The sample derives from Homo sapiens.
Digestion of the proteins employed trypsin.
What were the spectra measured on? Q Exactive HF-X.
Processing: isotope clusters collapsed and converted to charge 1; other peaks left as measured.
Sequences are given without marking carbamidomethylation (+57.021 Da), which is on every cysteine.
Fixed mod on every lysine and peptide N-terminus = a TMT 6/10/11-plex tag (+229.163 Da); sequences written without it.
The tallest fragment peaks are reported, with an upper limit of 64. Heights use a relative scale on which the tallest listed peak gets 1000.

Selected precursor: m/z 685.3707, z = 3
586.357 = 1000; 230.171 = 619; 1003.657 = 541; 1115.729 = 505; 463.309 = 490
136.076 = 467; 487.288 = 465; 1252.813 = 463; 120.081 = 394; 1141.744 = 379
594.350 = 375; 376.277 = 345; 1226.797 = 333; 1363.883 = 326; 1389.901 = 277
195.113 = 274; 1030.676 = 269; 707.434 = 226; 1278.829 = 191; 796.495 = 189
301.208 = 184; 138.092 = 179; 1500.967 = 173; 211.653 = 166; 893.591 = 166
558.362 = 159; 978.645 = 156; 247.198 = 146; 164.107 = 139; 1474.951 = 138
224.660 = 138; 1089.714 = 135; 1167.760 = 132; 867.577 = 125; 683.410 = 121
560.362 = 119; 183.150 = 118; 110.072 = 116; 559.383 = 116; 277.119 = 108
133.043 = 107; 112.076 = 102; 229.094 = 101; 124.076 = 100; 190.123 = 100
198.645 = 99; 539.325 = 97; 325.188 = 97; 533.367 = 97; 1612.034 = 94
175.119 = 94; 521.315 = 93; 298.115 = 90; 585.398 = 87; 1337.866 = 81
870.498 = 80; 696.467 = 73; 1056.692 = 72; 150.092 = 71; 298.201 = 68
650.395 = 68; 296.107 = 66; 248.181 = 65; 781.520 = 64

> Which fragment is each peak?
376.277 y_1 +K | 463.309 y_2 +S | 594.350 y_3 +M | 707.434 y_4 +L | 870.498 y_5 +Y | 301.208 b_1 +A | 487.288 b_2 +W | 586.357 b_3 +V | 683.410 b_4 +P | 796.495 b_5 +I | 558.362 a_3 | 325.188 internal-PIN | 133.043 imm. C(cam) | 136.076 imm. Y | 230.171 whole tag

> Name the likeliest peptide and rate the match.
AWVPINNCYLMSK (confident)

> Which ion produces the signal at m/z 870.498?
At m/z 870.498 the ion is y_5, which denotes the last 5 residues (YLMSK), charge 1+.

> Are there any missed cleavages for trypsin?
Missed sites: 0.

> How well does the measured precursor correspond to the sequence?
Theoretical m/z 685.3704; mass error +0.4 ppm.

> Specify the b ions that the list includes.
b1, b2, b3, b4 and b5.